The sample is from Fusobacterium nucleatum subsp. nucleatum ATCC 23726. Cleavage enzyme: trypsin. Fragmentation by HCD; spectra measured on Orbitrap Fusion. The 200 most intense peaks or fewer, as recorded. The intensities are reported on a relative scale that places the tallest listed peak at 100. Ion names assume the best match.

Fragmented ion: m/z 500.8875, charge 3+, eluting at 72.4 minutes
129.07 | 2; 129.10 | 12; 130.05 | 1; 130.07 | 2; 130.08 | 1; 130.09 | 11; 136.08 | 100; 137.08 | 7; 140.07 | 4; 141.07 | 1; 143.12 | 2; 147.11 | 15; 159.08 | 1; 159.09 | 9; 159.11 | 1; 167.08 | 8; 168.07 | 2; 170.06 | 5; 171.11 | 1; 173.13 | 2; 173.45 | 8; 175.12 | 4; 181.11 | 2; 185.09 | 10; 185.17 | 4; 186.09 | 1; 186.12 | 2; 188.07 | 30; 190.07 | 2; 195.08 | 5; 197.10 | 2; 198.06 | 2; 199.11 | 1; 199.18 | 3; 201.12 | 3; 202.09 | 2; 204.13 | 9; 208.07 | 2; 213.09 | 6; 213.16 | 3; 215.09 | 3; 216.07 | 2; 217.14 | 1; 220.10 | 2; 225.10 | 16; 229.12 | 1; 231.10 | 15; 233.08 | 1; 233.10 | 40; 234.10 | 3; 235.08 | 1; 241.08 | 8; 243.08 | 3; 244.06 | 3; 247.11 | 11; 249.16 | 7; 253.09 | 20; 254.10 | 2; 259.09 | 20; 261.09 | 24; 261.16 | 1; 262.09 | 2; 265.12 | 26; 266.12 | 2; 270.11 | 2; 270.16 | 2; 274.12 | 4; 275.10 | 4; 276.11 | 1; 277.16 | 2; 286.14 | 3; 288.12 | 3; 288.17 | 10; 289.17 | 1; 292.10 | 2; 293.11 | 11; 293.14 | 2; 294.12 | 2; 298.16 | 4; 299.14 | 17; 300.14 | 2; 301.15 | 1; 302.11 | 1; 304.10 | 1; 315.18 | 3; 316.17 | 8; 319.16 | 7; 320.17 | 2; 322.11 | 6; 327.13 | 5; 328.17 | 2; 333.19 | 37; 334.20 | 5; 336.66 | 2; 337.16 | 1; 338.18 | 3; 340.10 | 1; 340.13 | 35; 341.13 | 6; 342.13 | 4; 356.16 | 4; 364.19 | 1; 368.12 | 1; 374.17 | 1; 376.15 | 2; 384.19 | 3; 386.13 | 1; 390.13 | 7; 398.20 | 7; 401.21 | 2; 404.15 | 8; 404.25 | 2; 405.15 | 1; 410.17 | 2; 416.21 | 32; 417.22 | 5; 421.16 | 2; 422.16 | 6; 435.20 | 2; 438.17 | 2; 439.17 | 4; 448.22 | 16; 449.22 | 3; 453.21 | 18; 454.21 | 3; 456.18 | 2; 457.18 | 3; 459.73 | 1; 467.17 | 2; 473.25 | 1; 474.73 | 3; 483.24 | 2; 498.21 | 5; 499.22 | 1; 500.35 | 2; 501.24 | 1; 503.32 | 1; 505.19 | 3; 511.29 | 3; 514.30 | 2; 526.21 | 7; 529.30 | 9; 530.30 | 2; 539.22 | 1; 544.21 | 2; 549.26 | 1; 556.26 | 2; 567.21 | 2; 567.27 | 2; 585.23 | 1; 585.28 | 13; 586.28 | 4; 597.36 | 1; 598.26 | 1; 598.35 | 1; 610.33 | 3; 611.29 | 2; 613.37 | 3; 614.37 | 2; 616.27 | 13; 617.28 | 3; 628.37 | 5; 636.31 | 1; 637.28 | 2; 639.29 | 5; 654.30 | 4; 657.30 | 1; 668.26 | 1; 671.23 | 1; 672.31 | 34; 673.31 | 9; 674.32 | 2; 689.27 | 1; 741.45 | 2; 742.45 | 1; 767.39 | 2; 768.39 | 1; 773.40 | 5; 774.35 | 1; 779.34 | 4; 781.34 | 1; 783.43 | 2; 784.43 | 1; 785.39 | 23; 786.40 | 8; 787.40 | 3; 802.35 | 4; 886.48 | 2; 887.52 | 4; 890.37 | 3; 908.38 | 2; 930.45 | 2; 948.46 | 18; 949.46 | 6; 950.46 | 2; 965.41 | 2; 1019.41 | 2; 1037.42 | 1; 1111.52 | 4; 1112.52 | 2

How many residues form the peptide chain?
It has 11 residues.

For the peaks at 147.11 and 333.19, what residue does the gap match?
Spacing 186.08 -> tryptophan (W), residue mass 186.08.

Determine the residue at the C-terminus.
Lysine, written K.

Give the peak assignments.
{"147.11": "y1", "333.19": "y2", "448.22": "y3", "585.28": "y4", "293.14": "y4(2+)", "672.31": "y5", "336.66": "y5(2+)", "785.39": "y6", "948.46": "y7", "474.73": "y7(2+)", "1111.52": "y8", "556.26": "y8(2+)", "261.09": "b2", "390.13": "b3", "129.10": "y1-18", "130.09": "y1-17", "315.18": "y2-18", "316.17": "y2-17", "567.27": "y4-18", "654.30": "y5-18", "767.39": "y6-18", "930.45": "y7-18", "243.08": "b2-18", "233.10": "a2", "173.13": "internal LS-28", "197.10": "internal SH-28", "201.12": "internal LS", "225.10": "internal SH", "231.10": "internal EE-28", "241.08": "internal EE-18", "249.16": "internal YL-28", "253.09": "internal HD", "259.09": "internal EE", "265.12": "internal EY-28", "274.12": "internal DW-28", "275.10": "internal EY-18", "277.16": "internal YL", "293.11": "internal EY", "299.14": "internal YY-28", "302.11": "internal DW", "320.17": "internal LSH-18", "322.11": "internal SHD-18", "327.13": "internal YY", "338.18": "internal LSH", "340.13": "internal SHD", "364.19": "internal YLS", "404.15": "internal EEY-18", "422.16": "internal EEY", "438.17": "internal EYY-18", "439.17": "internal HDW", "453.21": "internal LSHD", "456.18": "internal EYY", "501.24": "internal YLSH", "526.21": "internal SHDW", "136.08": "imm Y", "159.09": "imm W", "137.08": "imm Y iso1", "234.10": "a2 iso1", "254.10": "internal HD iso1", "262.09": "b2 iso1", "266.12": "internal EY-28 iso1", "276.11": "internal EY-18 iso1", "294.12": "internal EY iso1", "300.14": "internal YY-28 iso1", "334.20": "y2 iso1", "341.13": "internal SHD iso1", "405.15": "internal EEY-18 iso1", "449.22": "y3 iso1", "454.21": "internal LSHD iso1", "586.28": "y4 iso1", "673.31": "y5 iso1", "674.32": "y5 iso2", "768.39": "y6-18 iso1", "786.40": "y6 iso1", "787.40": "y6 iso2", "949.46": "y7 iso1", "950.46": "y7 iso2", "1112.52": "y8 iso1"}

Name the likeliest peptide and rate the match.
MEEYYLSHDWK (99%)